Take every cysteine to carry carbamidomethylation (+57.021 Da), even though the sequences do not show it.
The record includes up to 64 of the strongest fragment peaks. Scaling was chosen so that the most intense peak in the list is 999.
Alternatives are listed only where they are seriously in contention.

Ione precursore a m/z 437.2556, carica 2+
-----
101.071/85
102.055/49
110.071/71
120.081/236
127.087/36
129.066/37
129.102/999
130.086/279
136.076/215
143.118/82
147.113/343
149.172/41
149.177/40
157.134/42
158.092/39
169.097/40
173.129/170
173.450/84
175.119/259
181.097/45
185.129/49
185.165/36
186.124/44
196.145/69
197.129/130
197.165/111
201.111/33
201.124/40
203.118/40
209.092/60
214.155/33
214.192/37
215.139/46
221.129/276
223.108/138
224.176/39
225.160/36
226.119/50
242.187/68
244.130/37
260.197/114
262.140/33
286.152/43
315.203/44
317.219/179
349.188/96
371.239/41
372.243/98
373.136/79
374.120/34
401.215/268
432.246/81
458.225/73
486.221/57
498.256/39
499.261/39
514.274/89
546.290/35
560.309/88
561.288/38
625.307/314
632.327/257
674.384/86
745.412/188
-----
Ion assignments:
m/z 129.102: y1-18
m/z 147.113: y1
m/z 130.086: y1-17
m/z 632.327: y6
m/z 745.412: y7
m/z 317.219: y3
m/z 260.197: y2
m/z 432.246: y4
m/z 373.136: int(AEDG)
m/z 242.187: b2
m/z 102.055: immonium E
m/z 224.176: b2-18
m/z 561.288: y5
m/z 214.192: a2
m/z 225.160: b2-17
Sequence: KLAEDGLK (99%)
Monoisotopic mass: 872.4967 Da
Mass error: -0.1 ppm
Matched intensity: 40%
Backbone bonds with an ion: 7 of 7
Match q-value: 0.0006
Source protein: Valine--tRNA ligase (valS, Q8RHK3)
Location: 96-103
Neutral mass: 872.497 Da

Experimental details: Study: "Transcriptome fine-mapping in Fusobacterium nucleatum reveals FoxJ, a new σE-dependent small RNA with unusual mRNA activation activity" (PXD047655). In terms of species, the sample is from Fusobacterium nucleatum subsp. nucleatum ATCC 23726. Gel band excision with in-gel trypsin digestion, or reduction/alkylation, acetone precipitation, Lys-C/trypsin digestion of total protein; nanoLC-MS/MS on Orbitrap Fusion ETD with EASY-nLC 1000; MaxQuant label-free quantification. Sample details: strain: ATCC 23726; material: cells; genome: NZ_CP028109.1. Peptides were generated by digestion with trypsin. The measurements used Orbitrap Fusion as the mass spectrometer and HCD for fragmentation.